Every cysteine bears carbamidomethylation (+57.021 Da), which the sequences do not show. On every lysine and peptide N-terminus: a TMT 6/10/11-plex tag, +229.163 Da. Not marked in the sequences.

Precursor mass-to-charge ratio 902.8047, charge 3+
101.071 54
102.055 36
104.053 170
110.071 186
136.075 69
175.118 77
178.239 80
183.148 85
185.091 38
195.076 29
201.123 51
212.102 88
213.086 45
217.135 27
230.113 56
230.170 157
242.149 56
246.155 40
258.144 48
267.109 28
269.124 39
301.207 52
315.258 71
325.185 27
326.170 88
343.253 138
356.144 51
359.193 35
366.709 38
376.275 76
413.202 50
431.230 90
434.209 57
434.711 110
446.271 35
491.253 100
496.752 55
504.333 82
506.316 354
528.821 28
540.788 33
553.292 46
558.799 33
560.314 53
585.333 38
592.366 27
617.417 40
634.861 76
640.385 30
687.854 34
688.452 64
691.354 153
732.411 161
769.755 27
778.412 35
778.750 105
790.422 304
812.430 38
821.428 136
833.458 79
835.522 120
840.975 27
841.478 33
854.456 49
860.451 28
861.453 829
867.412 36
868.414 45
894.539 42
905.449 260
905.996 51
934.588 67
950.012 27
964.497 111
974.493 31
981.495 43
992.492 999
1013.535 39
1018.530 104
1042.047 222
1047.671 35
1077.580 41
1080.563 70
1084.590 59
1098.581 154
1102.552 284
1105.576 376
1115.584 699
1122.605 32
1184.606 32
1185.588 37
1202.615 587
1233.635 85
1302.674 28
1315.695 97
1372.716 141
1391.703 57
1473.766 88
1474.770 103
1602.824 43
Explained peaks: 175.118 y1 +R | 246.155 y2 +A | 446.271 y4 +SI | 560.314 y5 +N | 691.354 y6 +M | 790.422 y7 +V | 905.449 y8 +D | 1018.530 y9 +I | 1115.584 y10 +P | 1202.615 y11 +S | 1315.695 y12 +I | 1372.716 y13 +G | 1473.766 y14 +T | 343.253 b1 +I | 506.316 b2 +Y | 732.411 b4 +PE | 861.453 b5 +E | 992.492 b6 +M | 1105.576 b7 +I | 1233.635 b8 +Q | 1391.703 b10 +TG | 1184.606 y11-H2O | 1185.588 y11-NH3 | 315.258 a1 | 833.458 a5 | 964.497 a6 | 1077.580 a7 | 185.091 int. SP | 201.123 int. IS | 212.102 int. QT-H2O | 230.113 int. QT | 242.149 int. IQ | 258.144 int. GIS | 326.170 int. PID | 356.144 int. PEE | 359.193 int. TGIS | 413.202 int. SPID | 101.071 imm. Q | 102.055 imm. E | 104.053 imm. M | 136.075 imm. Y | 230.170 cleaved tag | 1474.770 y14 iso1
Candidates:
#1 IYPEEMIQTGISPIDVMNSIAR	high, 99%
Precursor mass error: -1.8 ppm | Share of listed intensity explained: 67% | Backbone bonds with an ion: 19 of 21 | Protein: Vacuolar proton pump subunit B (ATP6V1B1, A0ABI7XNK7) | Protein's organism: Felis catus | Precursor neutral mass: 2705.392 Da
Further peaks fit a co-eluting peptide: HGWEELVYYTVPLIQEMESR (3+, m/z 903.46): 868.414 b5 | 981.495 b6 | 1080.563 b7 | 1102.552 y9 | 1302.674 y11

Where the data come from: The sample derives from Felis catus. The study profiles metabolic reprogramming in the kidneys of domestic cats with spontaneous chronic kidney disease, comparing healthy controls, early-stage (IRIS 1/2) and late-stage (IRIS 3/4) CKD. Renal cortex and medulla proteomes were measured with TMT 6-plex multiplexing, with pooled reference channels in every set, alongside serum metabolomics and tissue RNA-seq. The sample: material: kidney cortex. Enzymatic digestion was performed using trypsin. The instrument used was Orbitrap Fusion Lumos.